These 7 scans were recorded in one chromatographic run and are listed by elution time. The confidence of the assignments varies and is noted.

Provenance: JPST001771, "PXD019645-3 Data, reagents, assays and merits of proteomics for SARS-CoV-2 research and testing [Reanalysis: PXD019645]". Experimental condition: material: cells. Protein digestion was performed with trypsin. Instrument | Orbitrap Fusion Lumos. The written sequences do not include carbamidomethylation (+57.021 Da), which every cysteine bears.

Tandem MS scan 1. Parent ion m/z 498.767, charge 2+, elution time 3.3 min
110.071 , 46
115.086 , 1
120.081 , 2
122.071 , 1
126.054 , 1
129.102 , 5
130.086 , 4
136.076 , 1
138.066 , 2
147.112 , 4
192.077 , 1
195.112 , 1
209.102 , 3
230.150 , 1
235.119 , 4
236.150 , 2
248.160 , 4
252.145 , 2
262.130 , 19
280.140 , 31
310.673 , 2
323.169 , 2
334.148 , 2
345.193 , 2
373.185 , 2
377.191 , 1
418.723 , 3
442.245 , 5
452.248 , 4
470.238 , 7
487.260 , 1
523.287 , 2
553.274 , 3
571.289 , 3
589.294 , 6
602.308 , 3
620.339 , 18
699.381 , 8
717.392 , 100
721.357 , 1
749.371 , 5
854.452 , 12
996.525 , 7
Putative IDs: {"AAHPPAGFTK": 0.99}
Mods: none
Monoisotopic mass: 995.5189 Da
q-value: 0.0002
Precursor neutral mass: 995.519 Da
Order taken from the database: none
Fragment matches:
- 717.392: y7
- 110.071: H immonium
- 280.140: b3
- 262.130: b3-H2O
- 620.339: y6
- 854.452: y8
- 699.381: y7-H2O
- 996.525: parent
- 470.238: int(PPAGF)
- 129.102: y1-H2O
- 749.371: b8
- 147.112: y1
- 130.086: y1-NH3
- 235.119: int(HP)
- 452.248: y4
- 248.160: y2
- 418.723: y8-H2O^2+
- 602.308: b7
- 571.289: int(PPAGFT)
- 209.102: int(AH)
- 373.185: int(PAGF)
- 323.169: int(PPAG)
- 523.287: y5
- 120.081: F immonium
- 252.145: a3
- 310.673: y6^2+
- 195.112: int(PP)
- 377.191: b4
- 230.150: y2-H2O
- 115.086: a2

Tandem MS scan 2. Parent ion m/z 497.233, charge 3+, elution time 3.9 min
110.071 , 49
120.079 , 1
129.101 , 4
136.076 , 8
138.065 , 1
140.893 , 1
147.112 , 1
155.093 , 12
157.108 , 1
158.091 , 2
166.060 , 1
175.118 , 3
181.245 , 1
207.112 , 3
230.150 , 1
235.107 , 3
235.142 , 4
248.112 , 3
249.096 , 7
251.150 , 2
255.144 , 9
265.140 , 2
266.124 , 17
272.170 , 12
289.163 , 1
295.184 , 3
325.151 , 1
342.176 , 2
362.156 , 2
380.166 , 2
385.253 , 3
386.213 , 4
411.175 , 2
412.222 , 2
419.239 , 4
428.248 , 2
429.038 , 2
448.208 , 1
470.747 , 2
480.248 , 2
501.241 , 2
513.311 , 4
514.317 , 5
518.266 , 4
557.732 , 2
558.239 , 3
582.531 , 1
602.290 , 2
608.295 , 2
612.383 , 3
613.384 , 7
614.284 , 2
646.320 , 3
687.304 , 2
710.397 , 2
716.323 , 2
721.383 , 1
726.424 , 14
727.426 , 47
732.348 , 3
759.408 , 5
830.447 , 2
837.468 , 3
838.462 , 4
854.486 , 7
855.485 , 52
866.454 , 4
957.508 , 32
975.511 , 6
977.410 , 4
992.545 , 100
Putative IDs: {"VYLHCTNTDNPR": 0.99}
Mods: only the fixed ones
Monoisotopic mass: 1488.6780 Da
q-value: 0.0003
Precursor neutral mass: 1488.677 Da
Order taken from the database: V1-Y2, C5-T6
Fragment matches:
- 110.071: H immonium
- 272.170: y2
- 255.144: y2-NH3
- 136.076: Y immonium
- 235.142: a2
- 977.410: y8
- 386.213: y3
- 175.118: y1
- 557.732: y9^2+
- 501.241: y4
- 158.091: y1-NH3
- 687.304: y11-NH3^2+
- 602.290: y5
- 716.323: y6
- 614.284: y10^2+
- 157.108: y1-H2O

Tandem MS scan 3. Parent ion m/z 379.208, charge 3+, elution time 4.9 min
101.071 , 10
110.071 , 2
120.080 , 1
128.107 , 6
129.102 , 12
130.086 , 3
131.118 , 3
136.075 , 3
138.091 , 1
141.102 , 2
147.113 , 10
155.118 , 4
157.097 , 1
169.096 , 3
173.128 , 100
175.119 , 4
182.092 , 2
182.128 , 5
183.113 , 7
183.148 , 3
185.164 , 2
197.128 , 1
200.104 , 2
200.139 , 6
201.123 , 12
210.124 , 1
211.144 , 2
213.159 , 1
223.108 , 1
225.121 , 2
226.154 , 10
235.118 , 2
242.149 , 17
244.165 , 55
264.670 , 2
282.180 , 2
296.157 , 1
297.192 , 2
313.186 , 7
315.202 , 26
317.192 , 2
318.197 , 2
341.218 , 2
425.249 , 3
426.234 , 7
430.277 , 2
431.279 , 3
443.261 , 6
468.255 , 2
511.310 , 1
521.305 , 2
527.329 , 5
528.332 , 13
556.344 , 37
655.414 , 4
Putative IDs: {"LQSPLEPHSK": 0.70}
Precursor neutral mass: 1134.602 Da
Fragment matches:
- 242.149: b2
- 129.102: y1-H2O
- 101.071: Q immonium
- 147.113: y1
- 426.234: b4
- 130.086: y1-NH3
- 225.121: b2-NH3
- 521.305: b5-H2O
- 110.071: H immonium
- 468.255: y4

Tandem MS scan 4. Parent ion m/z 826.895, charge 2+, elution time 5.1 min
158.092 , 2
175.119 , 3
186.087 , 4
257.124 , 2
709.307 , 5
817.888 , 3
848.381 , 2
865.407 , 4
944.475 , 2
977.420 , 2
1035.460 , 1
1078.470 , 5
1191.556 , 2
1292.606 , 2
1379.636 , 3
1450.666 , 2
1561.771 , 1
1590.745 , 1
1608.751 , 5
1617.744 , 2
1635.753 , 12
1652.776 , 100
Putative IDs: {"NAASTLTERPCYNR": 0.90}
Mods: only the fixed ones
Monoisotopic mass: 1651.7737 Da
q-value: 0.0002
Precursor neutral mass: 1651.775 Da
Order taken from the database: N1-A2, S4-E8, P10-N13
Fragment matches:
- 1652.776: parent
- 709.307: y5
- 1078.470: y8-NH3
- 186.087: b2
- 865.407: y6
- 1379.636: y11-NH3
- 817.888: parent-H2O^2+
- 175.119: y1
- 158.092: a2
- 257.124: b3
- 1450.666: y12-NH3
- 1191.556: y9-NH3
- 1292.606: y10-NH3
- 977.420: y7-NH3
- 848.381: y6-NH3
- 944.475: b9

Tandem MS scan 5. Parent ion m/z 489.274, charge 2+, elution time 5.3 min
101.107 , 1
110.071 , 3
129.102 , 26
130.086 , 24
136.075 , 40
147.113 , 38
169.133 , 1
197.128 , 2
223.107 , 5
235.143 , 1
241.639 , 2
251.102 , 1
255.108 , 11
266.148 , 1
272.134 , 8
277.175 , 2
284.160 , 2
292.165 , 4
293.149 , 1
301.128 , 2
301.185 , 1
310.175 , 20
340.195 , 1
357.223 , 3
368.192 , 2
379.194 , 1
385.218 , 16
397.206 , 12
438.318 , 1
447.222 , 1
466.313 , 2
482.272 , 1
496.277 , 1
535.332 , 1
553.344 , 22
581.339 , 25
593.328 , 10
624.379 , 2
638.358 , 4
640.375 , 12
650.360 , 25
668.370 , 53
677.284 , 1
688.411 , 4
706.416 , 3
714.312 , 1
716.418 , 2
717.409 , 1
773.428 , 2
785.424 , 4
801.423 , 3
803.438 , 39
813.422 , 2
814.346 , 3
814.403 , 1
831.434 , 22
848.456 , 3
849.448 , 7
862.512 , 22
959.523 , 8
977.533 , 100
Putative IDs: {"DRIPVSYK": 0.99}
Mods: none
Monoisotopic mass: 976.5342 Da
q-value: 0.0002
Precursor neutral mass: 976.533 Da
Order taken from the database: none
Fragment matches:
- 977.533: parent
- 668.370: b6
- 136.075: Y immonium
- 803.438: a7
- 147.113: y1
- 129.102: y1-H2O
- 650.360: b6-H2O
- 581.339: b5
- 130.086: y1-NH3
- 553.344: a5
- 862.512: y7
- 831.434: b7
- 310.175: y2
- 385.218: b3
- 397.206: y3
- 640.375: a6
- 255.108: b2-NH3
- 593.328: y5
- 272.134: b2
- 223.107: int(SY-CO)
- 292.165: y2-H2O
- 357.223: a3
- 706.416: y6
- 813.422: b7-H2O
- 368.192: b3-NH3
- 241.639: b4^2+
- 284.160: int(PVS)
- 466.313: int(RIPV)
- 197.128: int(PV)
- 482.272: b4
- 293.149: y2-NH3
- 496.277: y4
- 266.148: int(PVS-H2O)
- 101.107: K immonium
- 447.222: int(PVSY)
- 169.133: int(PV-CO)
- 251.102: int(SY)
- 379.194: y3-H2O
- 814.403: b7-NH3

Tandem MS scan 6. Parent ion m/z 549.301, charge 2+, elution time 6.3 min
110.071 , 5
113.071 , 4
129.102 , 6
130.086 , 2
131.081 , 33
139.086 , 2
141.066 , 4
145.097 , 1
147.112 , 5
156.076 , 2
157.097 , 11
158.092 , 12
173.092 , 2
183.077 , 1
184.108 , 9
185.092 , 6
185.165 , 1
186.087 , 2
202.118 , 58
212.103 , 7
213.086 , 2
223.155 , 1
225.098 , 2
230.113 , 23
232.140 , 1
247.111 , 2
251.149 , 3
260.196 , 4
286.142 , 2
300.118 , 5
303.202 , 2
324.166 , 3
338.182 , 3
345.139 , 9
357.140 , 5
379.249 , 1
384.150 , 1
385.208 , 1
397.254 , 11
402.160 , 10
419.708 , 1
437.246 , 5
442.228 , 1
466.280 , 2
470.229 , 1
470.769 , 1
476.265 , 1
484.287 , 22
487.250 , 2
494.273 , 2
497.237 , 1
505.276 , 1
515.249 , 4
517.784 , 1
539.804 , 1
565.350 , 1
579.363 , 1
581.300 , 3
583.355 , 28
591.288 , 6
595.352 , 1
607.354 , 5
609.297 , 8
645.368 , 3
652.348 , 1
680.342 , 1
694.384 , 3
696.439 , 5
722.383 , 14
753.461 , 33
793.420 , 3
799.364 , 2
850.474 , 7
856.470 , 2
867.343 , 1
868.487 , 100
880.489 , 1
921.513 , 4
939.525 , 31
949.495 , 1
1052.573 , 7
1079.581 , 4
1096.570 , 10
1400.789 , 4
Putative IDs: unknown
Precursor neutral mass: 1096.587 Da

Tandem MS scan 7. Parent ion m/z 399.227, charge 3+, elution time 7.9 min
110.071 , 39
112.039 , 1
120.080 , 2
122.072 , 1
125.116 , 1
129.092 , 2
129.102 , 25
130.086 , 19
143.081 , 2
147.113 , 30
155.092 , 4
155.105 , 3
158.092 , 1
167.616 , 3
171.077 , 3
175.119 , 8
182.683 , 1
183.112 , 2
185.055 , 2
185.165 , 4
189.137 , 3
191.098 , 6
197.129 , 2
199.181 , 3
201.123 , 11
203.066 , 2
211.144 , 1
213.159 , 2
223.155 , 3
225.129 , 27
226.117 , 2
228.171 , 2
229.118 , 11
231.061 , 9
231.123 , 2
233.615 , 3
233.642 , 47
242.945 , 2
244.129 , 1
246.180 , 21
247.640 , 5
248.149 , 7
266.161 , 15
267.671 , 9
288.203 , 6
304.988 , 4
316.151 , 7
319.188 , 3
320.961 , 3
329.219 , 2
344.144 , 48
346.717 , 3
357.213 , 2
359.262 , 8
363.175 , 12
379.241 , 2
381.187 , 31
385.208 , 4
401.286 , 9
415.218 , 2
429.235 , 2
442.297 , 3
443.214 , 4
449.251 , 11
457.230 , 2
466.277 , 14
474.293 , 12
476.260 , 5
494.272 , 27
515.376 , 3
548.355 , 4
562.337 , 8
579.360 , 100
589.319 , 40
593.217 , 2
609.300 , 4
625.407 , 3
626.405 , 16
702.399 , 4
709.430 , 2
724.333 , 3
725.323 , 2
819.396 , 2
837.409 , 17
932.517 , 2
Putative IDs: {"HKDIIDDLVK": 0.99}
Mods: none
Monoisotopic mass: 1194.6608 Da
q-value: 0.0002
Precursor neutral mass: 1194.659 Da
Order taken from the database: H1-K2
Fragment matches:
- 344.144: int(IDD)
- 589.319: y5
- 110.071: H immonium
- 381.187: b3
- 147.113: y1
- 494.272: b4
- 129.102: y1-H2O
- 246.180: y2
- 130.086: y1-NH3
- 837.409: b7
- 266.161: b2
- 466.277: a4
- 363.175: b3-H2O
- 474.293: y4
- 359.262: y3
- 248.149: b2-H2O
- 191.098: b3^2+
- 247.640: b4^2+
- 476.260: b4-H2O
- 443.214: int(DDLV)
- 702.399: y6
- 457.230: int(DIID)
- 357.213: int(KDI)
- 819.396: b7-H2O
- 228.171: y2-H2O